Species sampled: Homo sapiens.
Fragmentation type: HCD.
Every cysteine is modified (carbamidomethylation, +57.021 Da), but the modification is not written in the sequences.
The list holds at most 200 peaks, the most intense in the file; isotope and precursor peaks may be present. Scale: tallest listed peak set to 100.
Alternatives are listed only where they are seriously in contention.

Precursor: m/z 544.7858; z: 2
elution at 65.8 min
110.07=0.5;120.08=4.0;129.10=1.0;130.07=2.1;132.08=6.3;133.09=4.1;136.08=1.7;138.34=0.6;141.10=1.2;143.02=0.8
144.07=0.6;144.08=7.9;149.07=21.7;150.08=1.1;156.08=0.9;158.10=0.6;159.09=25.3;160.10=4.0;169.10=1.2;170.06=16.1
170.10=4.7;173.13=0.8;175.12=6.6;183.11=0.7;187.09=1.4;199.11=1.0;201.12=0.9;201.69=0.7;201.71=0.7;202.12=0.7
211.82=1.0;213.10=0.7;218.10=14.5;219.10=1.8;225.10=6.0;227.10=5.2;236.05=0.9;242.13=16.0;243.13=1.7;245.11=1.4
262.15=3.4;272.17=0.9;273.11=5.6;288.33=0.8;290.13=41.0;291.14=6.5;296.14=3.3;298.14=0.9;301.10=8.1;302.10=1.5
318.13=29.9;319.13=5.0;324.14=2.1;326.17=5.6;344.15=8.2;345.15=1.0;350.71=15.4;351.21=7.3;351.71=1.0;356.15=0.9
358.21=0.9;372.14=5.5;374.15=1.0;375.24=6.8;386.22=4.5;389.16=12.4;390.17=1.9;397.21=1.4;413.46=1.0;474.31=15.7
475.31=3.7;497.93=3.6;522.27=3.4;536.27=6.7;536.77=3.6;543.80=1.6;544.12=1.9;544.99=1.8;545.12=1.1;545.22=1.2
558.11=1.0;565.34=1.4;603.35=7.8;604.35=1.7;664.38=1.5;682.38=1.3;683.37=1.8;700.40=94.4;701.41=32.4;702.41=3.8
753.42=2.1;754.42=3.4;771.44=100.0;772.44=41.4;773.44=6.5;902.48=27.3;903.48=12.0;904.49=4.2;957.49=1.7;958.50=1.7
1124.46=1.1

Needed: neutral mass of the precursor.
1087.557 Da [(m/z − 1.00728) × 2].

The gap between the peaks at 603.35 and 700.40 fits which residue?
The difference is 97.05, which corresponds to proline (P), residue mass 97.05.

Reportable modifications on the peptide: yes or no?
No modifications to list.

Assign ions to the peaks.
141.10 int. AP-CO, 159.09 imm(W), 160.10 imm(W) 13C, 169.10 int. AP, 173.13 int. IS-CO, 175.12 y1, 183.11 int. IS-H2O, 199.11 int. PE-CO, 201.12 int. IS, 227.10 int. PE, 262.15 y2, 290.13 a2, 291.14 a2 13C, 298.14 int. APE, 318.13 b2, 319.13 b2 13C, 326.17 int. PEV, 350.71 y6++, 351.21 y6++ 13C, 351.71 y6++ 13C2, 358.21 y3-NH3, 375.24 y3, 386.22 y7++, 389.16 b3, 390.17 b3 13C, 397.21 int. APEV, 474.31 y4, 475.31 y4 13C, 536.27 precursor-NH3++, 536.77 precursor-NH3++ 13C, 603.35 y5, 604.35 y5 13C, 683.37 y6-NH3, 700.40 y6, 701.41 y6 13C, 702.41 y6 13C2, 754.42 y7-NH3, 771.44 y7, 772.44 y7 13C, 773.44 y7 13C2, 902.48 y8, 903.48 y8 13C, 904.49 y8 13C2

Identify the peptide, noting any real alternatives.
WMAPEVISR
Probability correct: 99%

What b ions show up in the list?
b2 and b3.

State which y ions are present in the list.
y1, y2, y3, y4, y5, y6, y7 and y8.

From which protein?
Serine/threonine-protein kinase PAK 5 (PAK5, Q9P286), residues 609 to 617; the same sequence is also encoded elsewhere (other genes: 1).

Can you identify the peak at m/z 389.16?
The annotation at m/z 389.16 is b3, which stands for the first 3 residues (WMA), charge 1+.